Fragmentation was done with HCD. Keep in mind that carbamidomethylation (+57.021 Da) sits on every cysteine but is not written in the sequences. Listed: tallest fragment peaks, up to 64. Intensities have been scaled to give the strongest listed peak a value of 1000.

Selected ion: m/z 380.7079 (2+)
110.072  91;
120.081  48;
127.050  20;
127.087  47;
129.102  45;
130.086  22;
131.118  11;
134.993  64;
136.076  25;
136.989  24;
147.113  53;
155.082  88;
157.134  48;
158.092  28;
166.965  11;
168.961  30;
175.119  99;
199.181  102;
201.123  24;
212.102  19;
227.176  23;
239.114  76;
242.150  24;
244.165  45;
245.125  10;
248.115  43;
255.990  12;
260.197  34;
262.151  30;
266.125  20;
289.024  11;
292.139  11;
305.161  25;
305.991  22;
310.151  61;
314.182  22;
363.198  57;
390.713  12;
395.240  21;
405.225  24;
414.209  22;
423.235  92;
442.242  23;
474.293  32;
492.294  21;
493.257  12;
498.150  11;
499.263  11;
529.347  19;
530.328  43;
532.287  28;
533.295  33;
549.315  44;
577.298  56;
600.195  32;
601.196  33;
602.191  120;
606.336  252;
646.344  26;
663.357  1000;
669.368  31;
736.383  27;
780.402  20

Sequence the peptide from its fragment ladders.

The precursor appears at m/z 380.7079 with charge 2+; its neutral mass is 759.401 Da.

y series, C-terminal end first, starting from the mass of water plus a proton (19.018):
y1 175.119: +156.101 = R
y? 492.294: +317.175 = unidentified residues
y? 549.315: +57.021 = G
y? 606.336: +57.021 = G
y? 663.357: +57.021 = G
From: last y ion; to: whole peptide (MH+); difference: 97.05 = P

Series: b; read from: N-terminus; start: a proton (1.007):
b2 155.082: +154.075 = a mass that would fit G + P
b3 212.102: +57.020 = G

What the steps support is PGGG{317.175}R; they leave the rest open.

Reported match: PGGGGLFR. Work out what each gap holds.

317.175 Da is GLF, whose residues add up to 317.174.
Calculated mass 759.403 Da; observed 759.401 Da.

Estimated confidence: near certain
Peaks accounted for:
| m/z | ion |
|---|---|
| 175.119 | y1 |
| 492.294 | y4 |
| 549.315 | y5 |
| 606.336 | y6 |
| 663.357 | y7 |
| 155.082 | b2 |
| 212.102 | b3 |
| 158.092 | y1-NH3 |
| 305.161 | y2-NH3 |
| 532.287 | y5-NH3 |
| 127.087 | a2 |
| 120.081 | Imm-F |